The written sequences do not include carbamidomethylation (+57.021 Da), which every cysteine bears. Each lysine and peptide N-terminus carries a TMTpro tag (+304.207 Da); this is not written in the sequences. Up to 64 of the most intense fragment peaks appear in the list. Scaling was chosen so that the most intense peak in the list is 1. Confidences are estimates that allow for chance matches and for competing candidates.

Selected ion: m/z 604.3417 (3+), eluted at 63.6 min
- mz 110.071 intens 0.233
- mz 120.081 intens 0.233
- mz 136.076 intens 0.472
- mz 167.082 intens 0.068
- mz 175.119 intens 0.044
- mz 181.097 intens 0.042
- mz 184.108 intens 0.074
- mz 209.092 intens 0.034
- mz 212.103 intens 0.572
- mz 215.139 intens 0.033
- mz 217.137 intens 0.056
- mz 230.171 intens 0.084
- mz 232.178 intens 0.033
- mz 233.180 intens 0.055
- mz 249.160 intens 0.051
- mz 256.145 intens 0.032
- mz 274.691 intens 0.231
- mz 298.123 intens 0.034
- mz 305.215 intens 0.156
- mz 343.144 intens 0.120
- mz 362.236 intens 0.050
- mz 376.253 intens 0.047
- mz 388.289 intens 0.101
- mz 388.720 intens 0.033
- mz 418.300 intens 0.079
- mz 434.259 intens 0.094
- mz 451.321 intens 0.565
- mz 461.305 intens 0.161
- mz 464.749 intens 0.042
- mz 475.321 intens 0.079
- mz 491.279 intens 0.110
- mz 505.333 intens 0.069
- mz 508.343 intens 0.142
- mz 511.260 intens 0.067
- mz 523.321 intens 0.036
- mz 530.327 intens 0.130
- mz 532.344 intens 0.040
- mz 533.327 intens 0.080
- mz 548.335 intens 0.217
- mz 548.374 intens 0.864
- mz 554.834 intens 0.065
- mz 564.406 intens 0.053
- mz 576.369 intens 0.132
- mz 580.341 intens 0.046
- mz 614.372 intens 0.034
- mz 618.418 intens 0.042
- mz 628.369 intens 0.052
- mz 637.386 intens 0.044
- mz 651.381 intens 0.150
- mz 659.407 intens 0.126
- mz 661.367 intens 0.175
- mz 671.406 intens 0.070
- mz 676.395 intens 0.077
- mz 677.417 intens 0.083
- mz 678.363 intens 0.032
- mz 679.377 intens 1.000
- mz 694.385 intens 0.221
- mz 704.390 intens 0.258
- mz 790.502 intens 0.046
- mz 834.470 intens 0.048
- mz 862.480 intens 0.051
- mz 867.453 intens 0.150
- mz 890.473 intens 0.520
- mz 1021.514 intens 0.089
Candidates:
* GVSMPNMLEPK [0.99]
Mods: only the fixed ones; Theoretical neutral mass: 1809.9978 Da; Precursor mass error: +3.0 ppm; Backbone bonds with an ion: 9 of 10; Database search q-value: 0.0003; Protein: Actin-binding LIM protein 1 (ABLIM1, O14639); Location: 704-714; Taxon: Homo sapiens
Assigned peaks: 451.321 = y1, 548.374 = y2, 274.691 = y2 2+, 677.417 = y3, 790.502 = y4, 362.236 = b1, 461.305 = b2, 548.335 = b3, 679.377 = b4, 890.473 = b6, 1021.514 = b7, 659.407 = y3-H2O, 530.327 = b3-H2O, 661.367 = b4-H2O, 651.381 = a4, 862.480 = a6, 184.108 = int PN-CO, 212.103 = int PN, 343.144 = int MPN, 305.215 = tag ion
Likely interfering peptide: FAGNPWYYGK (3+, m/z 604.33): 508.343 = y2, 523.321 = b2, 580.341 = b3, 671.406 = y3, 694.385 = b4, 834.470 = y4

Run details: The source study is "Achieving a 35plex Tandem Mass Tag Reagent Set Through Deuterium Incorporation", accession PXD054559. The sample was prepared from Homo sapiens. Conditions of this sample: material: cells. Cleavage enzyme: trypsin. Fragment ions were generated by HCD.